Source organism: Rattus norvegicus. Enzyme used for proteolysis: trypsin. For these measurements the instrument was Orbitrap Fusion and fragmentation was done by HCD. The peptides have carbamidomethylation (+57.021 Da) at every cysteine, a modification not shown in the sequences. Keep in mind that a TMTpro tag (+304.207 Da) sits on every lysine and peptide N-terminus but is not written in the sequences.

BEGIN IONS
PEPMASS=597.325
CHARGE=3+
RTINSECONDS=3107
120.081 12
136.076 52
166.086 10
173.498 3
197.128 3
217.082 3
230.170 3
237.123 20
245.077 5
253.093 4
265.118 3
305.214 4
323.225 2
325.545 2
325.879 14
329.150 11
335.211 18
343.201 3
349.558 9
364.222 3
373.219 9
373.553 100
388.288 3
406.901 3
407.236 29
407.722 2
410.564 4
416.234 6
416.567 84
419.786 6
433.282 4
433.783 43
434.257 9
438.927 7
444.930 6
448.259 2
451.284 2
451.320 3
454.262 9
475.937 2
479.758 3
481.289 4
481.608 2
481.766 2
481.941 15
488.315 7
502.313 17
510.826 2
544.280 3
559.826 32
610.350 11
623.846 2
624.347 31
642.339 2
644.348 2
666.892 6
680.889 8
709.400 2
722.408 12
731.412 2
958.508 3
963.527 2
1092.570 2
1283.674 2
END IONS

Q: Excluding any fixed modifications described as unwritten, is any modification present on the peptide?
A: No.

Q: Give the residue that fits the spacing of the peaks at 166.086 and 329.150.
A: The two peaks differ by 163.064; this matches tyrosine (Y), residue mass 163.063.

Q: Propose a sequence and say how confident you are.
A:
* EKHDELTYF (99%)

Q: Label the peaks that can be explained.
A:
120.081	immonium F
136.076	immonium Y
166.086	y1
305.214	cleaved tag
329.150	y2
433.783	b2^2+
434.257	b1
502.313	b3^2+
559.826	b4^2+
624.347	b5^2+
680.889	b6^2+
722.408	b7-H2O^2+
731.412	b7^2+